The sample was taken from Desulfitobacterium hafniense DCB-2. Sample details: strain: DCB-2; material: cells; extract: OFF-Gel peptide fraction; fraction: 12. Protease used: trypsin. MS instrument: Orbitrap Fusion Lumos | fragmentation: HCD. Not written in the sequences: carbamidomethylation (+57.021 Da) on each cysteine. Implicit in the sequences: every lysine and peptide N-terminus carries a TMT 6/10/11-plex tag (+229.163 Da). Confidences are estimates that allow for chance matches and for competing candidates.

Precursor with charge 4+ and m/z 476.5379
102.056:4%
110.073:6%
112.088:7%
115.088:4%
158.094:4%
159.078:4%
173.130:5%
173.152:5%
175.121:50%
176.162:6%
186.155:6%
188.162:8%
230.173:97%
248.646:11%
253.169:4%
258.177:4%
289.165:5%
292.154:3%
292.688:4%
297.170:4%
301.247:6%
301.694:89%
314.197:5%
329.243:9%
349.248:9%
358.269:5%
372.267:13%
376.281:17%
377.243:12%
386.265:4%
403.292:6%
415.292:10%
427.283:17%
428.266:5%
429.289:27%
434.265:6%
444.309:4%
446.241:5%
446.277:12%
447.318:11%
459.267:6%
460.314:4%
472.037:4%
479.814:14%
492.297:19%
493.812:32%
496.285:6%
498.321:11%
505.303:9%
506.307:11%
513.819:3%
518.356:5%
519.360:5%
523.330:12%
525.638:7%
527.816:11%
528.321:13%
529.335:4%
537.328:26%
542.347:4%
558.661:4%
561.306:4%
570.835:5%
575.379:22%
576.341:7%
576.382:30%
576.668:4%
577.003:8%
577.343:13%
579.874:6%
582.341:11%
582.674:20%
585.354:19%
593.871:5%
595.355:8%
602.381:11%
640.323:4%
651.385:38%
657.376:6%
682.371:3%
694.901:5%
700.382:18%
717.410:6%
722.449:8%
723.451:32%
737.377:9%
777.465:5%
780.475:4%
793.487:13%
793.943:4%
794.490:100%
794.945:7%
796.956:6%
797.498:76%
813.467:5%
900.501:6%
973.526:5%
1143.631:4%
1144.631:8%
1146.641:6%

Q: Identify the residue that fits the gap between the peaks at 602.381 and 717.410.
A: Peak-to-peak difference 115.029; matches aspartate (D), residue mass 115.027.

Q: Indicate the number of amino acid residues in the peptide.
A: 13 residues long.

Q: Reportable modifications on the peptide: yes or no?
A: No, none to report.

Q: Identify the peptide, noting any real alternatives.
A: VGKNESLDSALRR
Match probability: 99%

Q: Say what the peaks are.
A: 175.12 = y1 +R; 444.31 = y3 +LR; 258.18 = y4++ +A; 602.38 = y5 +S; 301.69 = y5++; 717.41 = y6 +D; 459.27 = y8++ +SL; 525.64 = y12+++; 329.24 = b1 +V; 386.27 = b2 +G; 372.27 = b3++ +K; 429.29 = b4++ +N; 493.81 = b5++ +E; 537.33 = b6++ +S; 593.87 = b7++ +L; 651.39 = b8++ +D; 694.90 = b9++ +S; 158.09 = y1-NH3; 314.20 = y2-NH3; 427.28 = y3-NH3; 498.32 = y4-NH3; 585.35 = y5-NH3; 292.69 = y5-H2O++; 700.38 = y6-NH3; 813.47 = y7-NH3; 900.50 = y8-NH3; 528.32 = b6-H2O++; 301.25 = a1; 358.27 = a2; 472.04 = p-H2O++++; 428.27 = int. SALR; 529.34 = int. GKN; 102.06 = imm. E; 112.09 = imm. R-NH3; 230.17 = intact tag

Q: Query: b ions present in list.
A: b1, b2, b3, b4, b5, b6, b7, b8 and b9.